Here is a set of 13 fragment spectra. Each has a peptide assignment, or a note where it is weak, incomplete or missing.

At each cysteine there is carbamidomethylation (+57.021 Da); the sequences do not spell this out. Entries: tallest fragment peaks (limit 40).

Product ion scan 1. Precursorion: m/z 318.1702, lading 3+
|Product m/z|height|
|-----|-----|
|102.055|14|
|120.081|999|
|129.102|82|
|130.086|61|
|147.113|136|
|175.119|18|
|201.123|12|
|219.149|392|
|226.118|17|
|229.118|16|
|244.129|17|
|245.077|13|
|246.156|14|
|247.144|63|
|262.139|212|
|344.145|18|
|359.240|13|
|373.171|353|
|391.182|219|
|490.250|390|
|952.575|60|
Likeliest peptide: QHQAELAR
Match confidence: moderate, 75%
Neutral mass: 951.489 Da
Ion assignments: 175.12 y1 | 246.16 y2 | 359.24 y3 | 102.06 imm E

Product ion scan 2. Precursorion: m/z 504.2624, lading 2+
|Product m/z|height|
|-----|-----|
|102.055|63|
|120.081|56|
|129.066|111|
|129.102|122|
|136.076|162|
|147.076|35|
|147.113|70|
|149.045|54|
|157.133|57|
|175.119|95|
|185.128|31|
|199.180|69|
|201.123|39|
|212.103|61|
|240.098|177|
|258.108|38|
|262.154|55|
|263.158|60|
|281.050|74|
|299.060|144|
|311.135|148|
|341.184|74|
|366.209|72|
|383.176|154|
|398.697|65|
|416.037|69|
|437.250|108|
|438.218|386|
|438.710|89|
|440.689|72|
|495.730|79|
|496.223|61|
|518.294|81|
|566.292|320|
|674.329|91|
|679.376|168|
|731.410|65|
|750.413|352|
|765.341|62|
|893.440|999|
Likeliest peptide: EQAIEYVR
Match confidence: very high, 99%
Modified residues: none | Backbone bonds with an ion: 5 of 7 | Neutral mass: 1006.510 Da
Ion assignments: 175.12 y1 | 437.25 y3 | 566.29 y4 | 679.38 y5 | 750.41 y6 | 258.11 b2 | 240.10 b2-H2O | 311.14 b3-H2O | 102.06 a1 | 136.08 imm Y

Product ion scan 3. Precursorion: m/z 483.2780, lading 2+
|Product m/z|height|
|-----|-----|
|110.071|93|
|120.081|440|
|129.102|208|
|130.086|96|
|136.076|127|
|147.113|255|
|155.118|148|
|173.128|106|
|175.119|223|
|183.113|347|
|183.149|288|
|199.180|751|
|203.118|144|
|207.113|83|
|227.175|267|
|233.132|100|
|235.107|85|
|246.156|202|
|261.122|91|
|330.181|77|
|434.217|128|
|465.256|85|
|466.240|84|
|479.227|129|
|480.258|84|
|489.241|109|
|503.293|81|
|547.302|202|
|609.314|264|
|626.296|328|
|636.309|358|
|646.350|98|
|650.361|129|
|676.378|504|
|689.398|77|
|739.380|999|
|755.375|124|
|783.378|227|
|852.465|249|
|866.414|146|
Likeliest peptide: IIIFCATK
Match confidence: very high, 99%
Modified residues: only the fixed ones | Backbone bonds with an ion: 5 of 7 | Neutral mass: 964.541 Da
Ion assignments: 147.11 y1 | 479.23 y4 | 626.30 y5 | 739.38 y6 | 852.47 y7 | 227.18 b2 | 129.10 y1-H2O | 130.09 y1-NH3 | 199.18 a2 | 120.08 imm F

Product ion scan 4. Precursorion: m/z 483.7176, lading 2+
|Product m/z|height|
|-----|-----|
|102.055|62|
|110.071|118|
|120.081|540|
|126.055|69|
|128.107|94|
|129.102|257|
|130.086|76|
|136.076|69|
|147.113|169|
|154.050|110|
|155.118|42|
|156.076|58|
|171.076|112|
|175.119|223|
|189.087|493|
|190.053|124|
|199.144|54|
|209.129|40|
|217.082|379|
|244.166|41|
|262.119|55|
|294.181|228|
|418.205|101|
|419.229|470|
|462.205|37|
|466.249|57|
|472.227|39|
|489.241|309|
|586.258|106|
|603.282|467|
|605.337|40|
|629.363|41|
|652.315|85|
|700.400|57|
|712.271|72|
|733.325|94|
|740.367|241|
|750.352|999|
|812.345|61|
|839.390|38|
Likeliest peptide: SEFNANER
Match confidence: very high, 99%
Modified residues: none | Backbone bonds with an ion: 5 of 7 | Neutral mass: 965.421 Da
Ion assignments: 175.12 y1 | 418.21 y3 | 489.24 y4 | 603.28 y5 | 750.35 y6 | 217.08 b2 | 586.26 y5-NH3 | 733.33 y6-NH3 | 189.09 a2 | 262.12 int FN | 102.06 imm E | 120.08 imm F

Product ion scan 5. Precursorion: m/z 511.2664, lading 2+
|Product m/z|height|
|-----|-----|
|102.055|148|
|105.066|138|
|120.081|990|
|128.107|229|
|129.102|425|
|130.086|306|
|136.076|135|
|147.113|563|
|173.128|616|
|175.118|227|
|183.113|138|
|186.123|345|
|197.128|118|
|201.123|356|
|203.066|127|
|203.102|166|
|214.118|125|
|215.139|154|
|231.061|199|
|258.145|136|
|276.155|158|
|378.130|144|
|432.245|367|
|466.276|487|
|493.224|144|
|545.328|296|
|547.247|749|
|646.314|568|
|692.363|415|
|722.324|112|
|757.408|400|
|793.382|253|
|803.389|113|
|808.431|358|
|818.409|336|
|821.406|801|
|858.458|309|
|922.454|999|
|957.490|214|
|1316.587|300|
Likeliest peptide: VTEM[Oxidation]IGVEK
Match confidence: very high, 99%
Modified residues: oxidation on M4 | Backbone bonds with an ion: 7 of 8 | Neutral mass: 1020.518 Da
Ion assignments: 147.11 y1 | 276.16 y2 | 432.25 y4 | 545.33 y5 | 692.36 y6 | 821.41 y7 | 922.45 y8 | 201.12 b2 | 129.10 y1-H2O | 130.09 y1-NH3 | 258.15 y2-H2O | 757.41 y7-CH4SO | 803.39 y7-H2O | 858.46 y8-CH4SO | 183.11 b2-H2O | 173.13 a2 | 378.13 int TEM[Oxidation] | 102.06 imm E

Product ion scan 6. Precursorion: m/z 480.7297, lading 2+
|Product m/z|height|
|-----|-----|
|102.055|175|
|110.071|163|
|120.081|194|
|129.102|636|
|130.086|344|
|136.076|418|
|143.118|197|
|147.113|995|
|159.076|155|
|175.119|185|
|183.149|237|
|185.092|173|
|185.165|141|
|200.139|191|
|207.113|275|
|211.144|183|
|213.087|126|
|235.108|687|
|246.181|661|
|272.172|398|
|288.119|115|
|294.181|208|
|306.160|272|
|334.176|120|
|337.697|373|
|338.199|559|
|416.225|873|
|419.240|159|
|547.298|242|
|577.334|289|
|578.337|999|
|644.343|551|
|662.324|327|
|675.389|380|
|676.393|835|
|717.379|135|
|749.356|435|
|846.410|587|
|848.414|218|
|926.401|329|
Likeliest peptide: NPSDQFPR
Match confidence: very high, 99%
Modified residues: none | Backbone bonds with an ion: 7 of 7 | Neutral mass: 959.445 Da
Ion assignments: 175.12 y1 | 272.17 y2 | 419.24 y3 | 547.30 y4 | 662.32 y5 | 749.36 y6 | 846.41 y7 | 120.08 imm F

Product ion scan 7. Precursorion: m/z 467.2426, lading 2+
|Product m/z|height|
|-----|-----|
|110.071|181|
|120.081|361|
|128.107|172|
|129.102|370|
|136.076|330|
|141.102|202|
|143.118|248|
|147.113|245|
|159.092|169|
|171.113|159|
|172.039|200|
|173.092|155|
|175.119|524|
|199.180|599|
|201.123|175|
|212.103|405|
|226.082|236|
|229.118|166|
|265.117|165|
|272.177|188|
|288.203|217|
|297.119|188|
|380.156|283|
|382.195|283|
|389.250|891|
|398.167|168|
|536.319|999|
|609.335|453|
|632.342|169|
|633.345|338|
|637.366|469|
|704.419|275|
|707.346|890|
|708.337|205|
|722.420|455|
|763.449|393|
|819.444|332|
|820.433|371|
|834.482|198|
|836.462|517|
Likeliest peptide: [Gln->pyro-Glu]-QNATFTLR
Match confidence: very high, 99%
Modified residues: cyclisation to pyroglutamate on the N-terminus | Backbone bonds with an ion: 6 of 7 | Neutral mass: 932.471 Da
Ion assignments: 175.12 y1 | 288.20 y2 | 389.25 y3 | 536.32 y4 | 637.37 y5 | 226.08 b2 | 297.12 b3 | 398.17 b4 | 380.16 b4-H2O | 120.08 imm F

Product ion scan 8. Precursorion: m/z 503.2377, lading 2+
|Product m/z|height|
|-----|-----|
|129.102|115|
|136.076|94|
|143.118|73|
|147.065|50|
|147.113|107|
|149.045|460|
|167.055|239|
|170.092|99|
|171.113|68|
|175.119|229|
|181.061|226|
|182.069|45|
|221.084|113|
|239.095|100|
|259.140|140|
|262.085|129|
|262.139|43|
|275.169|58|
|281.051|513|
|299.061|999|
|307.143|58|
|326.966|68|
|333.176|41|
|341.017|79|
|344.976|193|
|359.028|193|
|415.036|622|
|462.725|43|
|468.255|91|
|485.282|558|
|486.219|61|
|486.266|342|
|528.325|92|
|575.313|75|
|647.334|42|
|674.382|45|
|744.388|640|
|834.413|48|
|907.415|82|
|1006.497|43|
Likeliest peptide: NM[Oxidation]PGGTLGDK
Match confidence: high, 90%
Modified residues: oxidation on M2 | Backbone bonds with an ion: 4 of 9 | Neutral mass: 1004.461 Da
Ion assignments: 147.11 y1 | 262.14 y2 | 647.33 y7 | 744.39 y8 | 262.09 b2 | 129.10 y1-H2O

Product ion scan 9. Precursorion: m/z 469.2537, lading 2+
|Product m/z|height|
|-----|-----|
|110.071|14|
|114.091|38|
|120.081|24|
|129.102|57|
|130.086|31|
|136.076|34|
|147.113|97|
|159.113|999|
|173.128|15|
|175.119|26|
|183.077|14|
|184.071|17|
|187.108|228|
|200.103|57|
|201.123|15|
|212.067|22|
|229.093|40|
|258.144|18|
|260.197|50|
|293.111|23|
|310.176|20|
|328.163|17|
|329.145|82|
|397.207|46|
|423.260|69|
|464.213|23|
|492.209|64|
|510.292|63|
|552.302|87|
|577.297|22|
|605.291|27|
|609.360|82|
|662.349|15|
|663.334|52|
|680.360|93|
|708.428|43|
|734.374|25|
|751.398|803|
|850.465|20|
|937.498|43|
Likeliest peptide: SVAQEYLK
Match confidence: very high, 99%
Modified residues: none | Backbone bonds with an ion: 7 of 7 | Neutral mass: 936.493 Da
Ion assignments: 147.11 y1 | 260.20 y2 | 423.26 y3 | 552.30 y4 | 680.36 y5 | 751.40 y6 | 850.47 y7 | 187.11 b2 | 258.14 b3 | 129.10 y1-H2O | 130.09 y1-NH3 | 662.35 y5-H2O | 663.33 y5-NH3 | 734.37 y6-NH3 | 159.11 a2 | 937.50 prec | 200.10 int AQ | 293.11 int EY | 329.15 int AQE | 492.21 int AQEY | 136.08 imm Y

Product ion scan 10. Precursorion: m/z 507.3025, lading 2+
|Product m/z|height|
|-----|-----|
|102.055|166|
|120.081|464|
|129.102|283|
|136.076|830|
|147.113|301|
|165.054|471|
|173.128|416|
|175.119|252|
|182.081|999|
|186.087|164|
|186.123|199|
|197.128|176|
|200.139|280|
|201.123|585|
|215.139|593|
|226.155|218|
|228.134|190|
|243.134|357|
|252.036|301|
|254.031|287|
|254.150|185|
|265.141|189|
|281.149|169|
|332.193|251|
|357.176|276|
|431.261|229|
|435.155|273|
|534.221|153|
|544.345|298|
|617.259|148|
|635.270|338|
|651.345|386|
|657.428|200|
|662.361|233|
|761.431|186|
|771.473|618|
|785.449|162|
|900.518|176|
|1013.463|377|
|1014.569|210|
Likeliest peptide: LENLLVQGK
Match confidence: very high, 99%
Modified residues: none | Backbone bonds with an ion: 7 of 8 | Neutral mass: 1012.590 Da
Ion assignments: 147.11 y1 | 332.19 y3 | 431.26 y4 | 544.35 y5 | 657.43 y6 | 771.47 y7 | 900.52 y8 | 243.13 b2 | 357.18 b3 | 129.10 y1-H2O | 186.12 y2-H2O | 215.14 a2 | 102.06 imm E

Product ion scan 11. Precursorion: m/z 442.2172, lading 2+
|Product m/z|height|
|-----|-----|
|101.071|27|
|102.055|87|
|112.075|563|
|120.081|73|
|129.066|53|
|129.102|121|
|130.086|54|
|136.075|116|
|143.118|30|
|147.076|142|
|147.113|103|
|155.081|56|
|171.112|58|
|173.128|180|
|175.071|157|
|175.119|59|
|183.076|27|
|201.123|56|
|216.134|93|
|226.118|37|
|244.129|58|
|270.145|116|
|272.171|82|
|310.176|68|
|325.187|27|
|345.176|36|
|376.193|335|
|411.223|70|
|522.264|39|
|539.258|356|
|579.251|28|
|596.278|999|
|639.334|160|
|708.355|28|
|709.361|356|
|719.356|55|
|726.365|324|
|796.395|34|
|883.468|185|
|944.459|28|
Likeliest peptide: SSLGYGGSR
Match confidence: very high, 99%
Modified residues: none | Backbone bonds with an ion: 6 of 8 | Neutral mass: 882.420 Da
Ion assignments: 175.12 y1 | 376.19 y4 | 539.26 y5 | 596.28 y6 | 709.36 y7 | 796.40 y8 | 175.07 b2 | 345.18 b4 | 579.25 y6-NH3 | 270.15 b3-H2O | 147.08 a2 | 143.12 int LG-CO | 171.11 int LG | 173.13 int SL-CO | 201.12 int SL | 136.08 imm Y

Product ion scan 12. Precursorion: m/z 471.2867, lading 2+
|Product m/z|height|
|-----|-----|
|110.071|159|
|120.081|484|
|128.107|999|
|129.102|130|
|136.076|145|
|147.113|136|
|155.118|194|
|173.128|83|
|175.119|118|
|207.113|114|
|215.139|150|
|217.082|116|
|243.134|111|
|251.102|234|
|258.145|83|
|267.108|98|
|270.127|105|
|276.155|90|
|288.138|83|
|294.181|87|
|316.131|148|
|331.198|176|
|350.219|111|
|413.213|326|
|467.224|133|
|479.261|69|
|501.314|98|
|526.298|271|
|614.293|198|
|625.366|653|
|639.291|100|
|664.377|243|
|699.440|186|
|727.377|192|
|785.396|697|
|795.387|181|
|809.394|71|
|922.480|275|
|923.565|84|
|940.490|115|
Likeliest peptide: LEGVVLPSK
Match confidence: high, 90%
Modified residues: none | Backbone bonds with an ion: 3 of 8 | Neutral mass: 940.559 Da
Ion assignments: 147.11 y1 | 331.20 y3 | 699.44 y7 | 243.13 b2 | 129.10 y1-H2O | 215.14 a2

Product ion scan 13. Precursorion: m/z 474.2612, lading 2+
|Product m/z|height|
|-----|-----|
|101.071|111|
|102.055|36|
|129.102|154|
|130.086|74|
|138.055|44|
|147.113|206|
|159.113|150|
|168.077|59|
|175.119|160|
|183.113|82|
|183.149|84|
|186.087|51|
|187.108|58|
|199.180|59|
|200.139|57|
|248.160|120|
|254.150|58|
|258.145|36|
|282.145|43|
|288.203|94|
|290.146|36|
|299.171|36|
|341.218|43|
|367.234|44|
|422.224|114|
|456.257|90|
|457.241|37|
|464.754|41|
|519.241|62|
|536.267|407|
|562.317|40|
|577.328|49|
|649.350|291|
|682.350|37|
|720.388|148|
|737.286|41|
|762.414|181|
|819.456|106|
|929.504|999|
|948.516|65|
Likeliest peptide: QGIINSSTK
Match confidence: very high, 99%
Modified residues: none | Backbone bonds with an ion: 7 of 8 | Neutral mass: 946.508 Da
Ion assignments: 147.11 y1 | 248.16 y2 | 422.22 y4 | 536.27 y5 | 649.35 y6 | 819.46 y8 | 186.09 b2 | 299.17 b3 | 129.10 y1-H2O | 130.09 y1-NH3 | 519.24 y5-NH3 | 168.08 b2-H2O | 282.15 b3-NH3 | 682.35 b7-H2O | 101.07 a1 | 341.22 int IIN

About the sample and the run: Material from Nicotiana benthamiana was analysed. The study isolates plant Cajal bodies from Nicotiana benthamiana leaves by fluorescence-activated nuclei and particle sorting of coilin-GFP-labelled particles and profiles them by label-free proteomics against nuclear input and negative-control samples. TurboID proximity labelling with Cajal body proteins as baits, against free TurboID, complements the isolated proteome. The deposited runs are search-engine peak list partitions, each pooling spectra from all samples of one experiment. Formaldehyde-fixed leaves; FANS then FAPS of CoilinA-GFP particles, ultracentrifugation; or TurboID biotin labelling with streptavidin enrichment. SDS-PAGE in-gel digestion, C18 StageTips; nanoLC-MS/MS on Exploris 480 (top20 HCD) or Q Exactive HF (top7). The enzyme used for digestion was trypsin. Peaks come from MaxQuant's processed lists, in which most multiply charged fragments are given as 1+.